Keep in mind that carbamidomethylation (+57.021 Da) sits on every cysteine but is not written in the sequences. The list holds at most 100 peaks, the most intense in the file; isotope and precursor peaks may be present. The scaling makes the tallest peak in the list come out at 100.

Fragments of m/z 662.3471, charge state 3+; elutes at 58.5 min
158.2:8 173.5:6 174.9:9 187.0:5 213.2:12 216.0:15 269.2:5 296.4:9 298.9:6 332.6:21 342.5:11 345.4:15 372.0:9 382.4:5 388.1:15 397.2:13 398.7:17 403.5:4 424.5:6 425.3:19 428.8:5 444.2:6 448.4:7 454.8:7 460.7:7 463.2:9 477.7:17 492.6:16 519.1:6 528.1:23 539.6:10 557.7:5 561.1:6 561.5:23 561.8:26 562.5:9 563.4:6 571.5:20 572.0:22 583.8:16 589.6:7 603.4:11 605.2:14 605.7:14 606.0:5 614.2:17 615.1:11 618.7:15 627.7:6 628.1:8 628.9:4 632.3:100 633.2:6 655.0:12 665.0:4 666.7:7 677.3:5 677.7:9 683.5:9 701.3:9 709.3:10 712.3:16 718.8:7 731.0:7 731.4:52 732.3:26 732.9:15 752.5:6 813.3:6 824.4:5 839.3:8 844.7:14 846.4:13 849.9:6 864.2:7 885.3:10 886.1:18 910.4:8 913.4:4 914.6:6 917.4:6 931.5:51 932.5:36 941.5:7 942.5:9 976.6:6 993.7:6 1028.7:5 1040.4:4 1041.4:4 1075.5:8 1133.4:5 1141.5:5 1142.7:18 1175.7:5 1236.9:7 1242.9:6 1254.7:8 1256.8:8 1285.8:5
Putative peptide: SKSKDHEELSLVASEAVR (prob. 0.99)
Modifications: none; Chemical formula: C83H141N25O31; Error: -1.5 ppm; Share of listed intensity explained: 38%; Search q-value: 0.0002; From protein: Carboxypeptidase B2 (Cpb2, Q9JHH6); Species: Mus musculus; Observed mass: 1984.019 Da
Peak labels: y6 (632.3) | y7 (731.4) | y9 (931.5) | y9 iso1 (932.5) | y7 iso1 (732.3) | y15(3+) (561.8) | y5 (561.5) | b10(2+) or b16(3+) (571.5) | y3 (345.4) | b2 or b4(2+) (216.0) | y8 (844.7) | b6(2+) (342.5) | y16(2+) (885.3) | b6 (683.5) | y1 (174.9) | b12(2+) (677.7) | b11 (1254.7) | b8 (941.5) | y6 iso1 (633.2) | b10 (1141.5)

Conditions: The sample material stems from Mus musculus. Enzymatic digestion was performed using trypsin. Expect fragment mass errors of up to 0.5 m/z.